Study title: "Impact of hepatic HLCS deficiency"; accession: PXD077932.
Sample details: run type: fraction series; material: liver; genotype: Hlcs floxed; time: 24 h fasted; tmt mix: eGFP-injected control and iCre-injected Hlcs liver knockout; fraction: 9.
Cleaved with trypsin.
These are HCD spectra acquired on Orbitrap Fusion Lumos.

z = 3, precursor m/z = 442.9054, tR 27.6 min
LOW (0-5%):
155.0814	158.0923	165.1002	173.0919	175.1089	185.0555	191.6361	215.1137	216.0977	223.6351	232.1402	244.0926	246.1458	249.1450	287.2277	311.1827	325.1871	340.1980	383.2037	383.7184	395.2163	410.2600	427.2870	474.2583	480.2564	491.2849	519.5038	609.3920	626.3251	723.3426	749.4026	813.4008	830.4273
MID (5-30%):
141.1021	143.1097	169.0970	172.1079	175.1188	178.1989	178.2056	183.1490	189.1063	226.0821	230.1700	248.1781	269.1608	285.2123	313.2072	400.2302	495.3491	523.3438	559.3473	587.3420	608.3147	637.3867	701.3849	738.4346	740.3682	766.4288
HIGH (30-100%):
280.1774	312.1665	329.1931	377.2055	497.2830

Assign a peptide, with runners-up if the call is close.
(+229.16)-M(+15.99)PINEPAPGR
Certainty: high, 99%

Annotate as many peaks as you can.
141.1021 PA-CO internal
155.0814 PG internal
158.0923 y1-NH3
165.1002 y3++
169.0970 PA internal
175.1188 y1
215.1137 y2-NH3
216.0977 NE-CO internal
226.0821 NE-H2O internal
230.1700 intact tag
232.1402 y2
244.0926 NE internal
249.1450 y5++
311.1827 y3-H2O
312.1665 y3-NH3
325.1871 PIN internal
329.1931 y3
377.2055 b1
383.2037 y4-NH3
400.2302 y4
410.2600 b2-CH4SO
474.2583 b2
480.2564 y5-NH3
497.2830 y5
523.3438 b3-CH4SO
559.3473 a3
587.3420 b3
608.3147 y6-H2O
626.3251 y6
637.3867 b4-CH4SO
701.3849 b4
723.3426 y7-NH3
740.3682 y7
766.4288 b5-CH4SO
813.4008 b5-NH3
830.4273 b5

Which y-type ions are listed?
y1, y2, y3, y4, y5, y6 and y7.

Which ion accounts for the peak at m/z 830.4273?
m/z 830.4273 is assigned as b5, that is, the first 5 residues (MPINE), charge 1+.

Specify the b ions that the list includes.
b1, b2, b3, b4 and b5.